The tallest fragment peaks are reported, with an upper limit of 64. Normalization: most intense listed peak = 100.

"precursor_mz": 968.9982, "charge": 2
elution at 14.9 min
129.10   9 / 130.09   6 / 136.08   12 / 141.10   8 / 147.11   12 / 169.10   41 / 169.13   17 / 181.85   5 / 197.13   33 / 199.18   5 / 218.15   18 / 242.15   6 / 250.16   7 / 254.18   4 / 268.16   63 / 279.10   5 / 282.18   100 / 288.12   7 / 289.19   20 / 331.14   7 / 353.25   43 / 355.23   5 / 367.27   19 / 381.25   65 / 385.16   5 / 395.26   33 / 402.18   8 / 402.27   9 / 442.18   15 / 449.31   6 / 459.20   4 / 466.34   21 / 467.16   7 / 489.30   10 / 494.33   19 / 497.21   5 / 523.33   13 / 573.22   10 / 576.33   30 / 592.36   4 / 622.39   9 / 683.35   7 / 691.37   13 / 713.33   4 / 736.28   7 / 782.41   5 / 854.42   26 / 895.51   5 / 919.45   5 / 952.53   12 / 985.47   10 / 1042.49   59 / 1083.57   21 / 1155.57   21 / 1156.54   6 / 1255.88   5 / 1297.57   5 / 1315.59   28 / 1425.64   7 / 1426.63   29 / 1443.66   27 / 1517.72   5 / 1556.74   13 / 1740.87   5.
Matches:
  VPALIQC[Carbamidomethyl]LGMYDSSLAAK - 99%
Mods: carbamidomethylation on C7; Formula: C85H141N21O26S2; Theoretical neutral mass: 1935.9798 Da; Error: +1.1 ppm; Backbone bonds with an ion: 17 of 17; Neutral mass: 1935.982 Da
Fragment annotation: 129.10 is y_1-H2O, 130.09 is y_1-NH3, 136.08 is immonium Y, 141.10 is internal-PA-CO, 147.11 is y_1, 169.10 is internal-PA, 169.13 is a_2, 197.13 is b_2, 218.15 is y_2, 242.15 is internal-IQ, 250.16 is b_3-H2O, 268.16 is b_3, 279.10 is internal-YD, 282.18 is internal-PAL, 289.19 is y_3, 331.14 is internal-C[Carbamidomethyl]LG, 353.25 is a_4, 355.23 is internal-LIQ, 381.25 is b_4, 395.26 is internal-PALI, 402.18 is internal-IQC[Carbamidomethyl], 402.27 is y_4, 459.20 is internal-QC[Carbamidomethyl]LG, 466.34 is a_5, 467.16 is internal-GMYD, 489.30 is y_5, 494.33 is b_5, 523.33 is internal-PALIQ, 576.33 is y_6, 622.39 is b_6, 683.35 is internal-PALIQC[Carbamidomethyl], 691.37 is y_7, 713.33 is y_13-H2O++, 782.41 is b_7, 854.42 is y_8, 895.51 is b_8, 919.45 is y_17++, 952.53 is b_9, 985.47 is y_9, 1042.49 is y_10, 1083.57 is b_10, 1155.57 is y_11, 1297.57 is y_12-H2O, 1315.59 is y_12, 1425.64 is y_13-H2O, 1426.63 is y_13-NH3, 1443.66 is y_13, 1517.72 is b_14-H2O, 1556.74 is y_14, 1740.87 is y_16

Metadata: Digestion enzyme: trypsin. Instrument used: Orbitrap Fusion Lumos.